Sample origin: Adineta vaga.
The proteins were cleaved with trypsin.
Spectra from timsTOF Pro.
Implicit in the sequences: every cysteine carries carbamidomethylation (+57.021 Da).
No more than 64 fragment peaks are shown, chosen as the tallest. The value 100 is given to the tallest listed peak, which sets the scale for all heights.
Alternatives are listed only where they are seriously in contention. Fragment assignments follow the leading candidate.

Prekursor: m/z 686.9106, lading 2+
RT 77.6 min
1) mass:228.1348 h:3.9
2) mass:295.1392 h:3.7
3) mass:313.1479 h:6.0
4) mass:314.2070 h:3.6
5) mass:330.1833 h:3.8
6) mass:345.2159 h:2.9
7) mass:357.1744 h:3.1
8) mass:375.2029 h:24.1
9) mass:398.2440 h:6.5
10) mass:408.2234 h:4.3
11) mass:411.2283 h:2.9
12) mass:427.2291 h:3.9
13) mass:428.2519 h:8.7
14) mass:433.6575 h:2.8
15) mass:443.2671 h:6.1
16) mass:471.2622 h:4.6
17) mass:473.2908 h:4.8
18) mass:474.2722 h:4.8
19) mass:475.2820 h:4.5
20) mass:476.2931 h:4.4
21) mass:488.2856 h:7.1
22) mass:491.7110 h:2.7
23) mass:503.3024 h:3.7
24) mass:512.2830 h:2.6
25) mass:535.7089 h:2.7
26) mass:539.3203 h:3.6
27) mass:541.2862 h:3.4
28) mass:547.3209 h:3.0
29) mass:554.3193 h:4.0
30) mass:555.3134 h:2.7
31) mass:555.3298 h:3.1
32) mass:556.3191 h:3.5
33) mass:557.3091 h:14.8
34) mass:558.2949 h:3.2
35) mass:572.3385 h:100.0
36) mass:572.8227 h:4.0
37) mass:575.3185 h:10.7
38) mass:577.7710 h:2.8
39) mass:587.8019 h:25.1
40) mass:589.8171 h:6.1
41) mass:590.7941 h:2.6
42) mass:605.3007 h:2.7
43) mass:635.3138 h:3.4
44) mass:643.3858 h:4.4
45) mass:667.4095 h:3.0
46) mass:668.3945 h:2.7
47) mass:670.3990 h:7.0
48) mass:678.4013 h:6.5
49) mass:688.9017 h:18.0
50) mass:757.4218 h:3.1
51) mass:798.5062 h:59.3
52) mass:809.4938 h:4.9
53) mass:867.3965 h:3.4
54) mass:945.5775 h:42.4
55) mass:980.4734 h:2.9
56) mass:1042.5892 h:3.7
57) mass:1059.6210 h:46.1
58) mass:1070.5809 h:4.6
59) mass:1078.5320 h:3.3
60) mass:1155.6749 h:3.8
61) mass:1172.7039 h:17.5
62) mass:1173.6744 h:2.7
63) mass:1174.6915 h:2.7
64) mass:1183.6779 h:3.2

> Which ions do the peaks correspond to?
| m/z | ion |
|---|---|
| 475.2820 | y4+ |
| 572.3385 | y5+ +P |
| 798.5062 | y7+ +IL |
| 945.5775 | y8+ +F |
| 473.2908 | y8++ |
| 1059.6210 | y9+ +N |
| 1172.7039 | y10+ +I |
| 314.2070 | b3+ +TVI |
| 428.2519 | b4+ +N |
| 575.3185 | b5+ +F |
| 555.3134 | y5-NH3+ |
| 667.4095 | y6-H2O+ |
| 668.3945 | y6-NH3+ |
| 1042.5892 | y9-NH3+ |
| 1155.6749 | y10-NH3+ |
| 411.2283 | b4-NH3+ |
| 557.3091 | b5-H2O+ |
| 558.2949 | b5-NH3+ |
| 670.3990 | b6-H2O+ |
| 547.3209 | a5+ |
| 678.4013 | precursor-NH3++ |
| 228.1348 | int(IN) |
| 295.1392 | int(PNT-H2O) |
| 313.1479 | int(PNT) |
| 375.2029 | int(INF) |
| 474.2722 | int(VINF) |
| 488.2856 | int(INFI) |

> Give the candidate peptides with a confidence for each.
{"TVINFILPNTLK": "secure, 99%"}

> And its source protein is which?
RNA helicase (EDS130_LOCUS19975, A0A814P4K6, Adineta ricciae), residues 489 to 500 (shared; other genes: 9).

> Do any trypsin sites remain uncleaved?
No missed sites.

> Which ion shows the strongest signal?
The signal at m/z 572.3385 corresponds to y5+, namely the last 5 residues (PNTLK), charge 1+.